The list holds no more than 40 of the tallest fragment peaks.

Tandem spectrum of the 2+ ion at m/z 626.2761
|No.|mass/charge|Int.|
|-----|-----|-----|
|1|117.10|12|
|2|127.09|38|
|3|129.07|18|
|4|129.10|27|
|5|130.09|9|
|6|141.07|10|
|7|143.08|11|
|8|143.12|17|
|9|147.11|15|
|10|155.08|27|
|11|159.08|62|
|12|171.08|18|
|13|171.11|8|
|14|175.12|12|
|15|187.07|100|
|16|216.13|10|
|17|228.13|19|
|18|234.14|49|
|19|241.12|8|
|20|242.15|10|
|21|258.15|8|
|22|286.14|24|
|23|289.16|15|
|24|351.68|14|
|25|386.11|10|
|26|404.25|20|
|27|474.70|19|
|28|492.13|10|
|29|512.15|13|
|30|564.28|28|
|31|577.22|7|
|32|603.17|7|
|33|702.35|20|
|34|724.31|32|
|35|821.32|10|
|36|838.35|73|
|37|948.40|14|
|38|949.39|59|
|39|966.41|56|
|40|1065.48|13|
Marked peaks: 129.10 y1-H2O | 130.09 y1-NH3 | 143.12 int. AV-CO | 147.11 y1 | 159.08 a2 | 171.11 int. AV | 187.07 b2 | 216.13 y2-H2O | 228.13 int. VQ | 234.14 y2 | 258.15 a3 | 286.14 b3 | 404.25 y4 | 474.70 y8-H2O(2+) | 564.28 y5 | 724.31 y6 | 821.32 y7-NH3 | 838.35 y7 | 948.40 y8-H2O | 949.39 y8-NH3 | 966.41 y8 | 1065.48 y9
First choice: DAVQNC(+57.02)C(+57.02)GISK
ID confidence: almost certain
Not ruled out: none found
Error: -0.6 ppm
Matched intensity: 72%
Bond coverage: 8 of 10
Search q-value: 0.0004
From protein: Cartilage intermediate layer protein 1 (CILP, O75339)
Residues: 449-459
Protein's organism: Homo sapiens
Neutral mass: 1250.538 Da
Order not shown by the fragments: D1-A2, G8-I9

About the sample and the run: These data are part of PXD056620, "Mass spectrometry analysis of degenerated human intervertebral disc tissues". This one is from Homo sapiens. Sample conditions: material: intervertebral disc; clinical group: degenerative disc disease. Protease for the digest: trypsin. The spectra come from Q Exactive HF, and fragmentation was by HCD.